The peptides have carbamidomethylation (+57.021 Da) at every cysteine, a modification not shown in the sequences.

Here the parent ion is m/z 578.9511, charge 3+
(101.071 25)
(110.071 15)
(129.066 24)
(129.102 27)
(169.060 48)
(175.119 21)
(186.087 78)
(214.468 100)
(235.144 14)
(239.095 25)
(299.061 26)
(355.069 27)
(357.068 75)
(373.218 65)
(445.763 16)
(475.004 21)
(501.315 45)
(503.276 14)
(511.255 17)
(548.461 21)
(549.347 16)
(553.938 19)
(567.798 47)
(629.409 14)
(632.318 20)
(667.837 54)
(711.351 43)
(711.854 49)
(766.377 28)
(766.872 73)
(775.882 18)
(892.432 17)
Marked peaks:
175.119,y1 +R
373.218,y3 +PT
501.315,y4 +K
629.409,y5 +K
445.763,y7++ +NF
503.276,y8++ +D
567.798,y9++ +E
632.318,y10++ +E
667.837,y11++ +A
711.351,y12++ +S
186.087,b2 +GQ
766.377,y13-H2O++
766.872,y13-NH3++
169.060,b2-NH3
101.071,immonium Q
711.854,y12++ isotope
Assignment: GQQSAEEDNFKKPTR
How sure: confident
Error: -1.0 ppm | Share of listed intensity explained: 58% | Backbone bonds with an ion: 11 of 14 | From protein: Mortality factor 4-like protein 2 (Morf4l2, Q9R0Q4) | Location: 12-26 | Protein's organism: Mus musculus | Observed mass: 1733.831 Da

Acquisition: Source organism: Mus musculus. Sample conditions: strain: mHippoE-2; material: hippocampal cell line lysate; extract: RNA pulldown, streptavidin-agarose, biotin elution. Digest: trypsin. Tandem mass spectra were obtained on Q Exactive HF.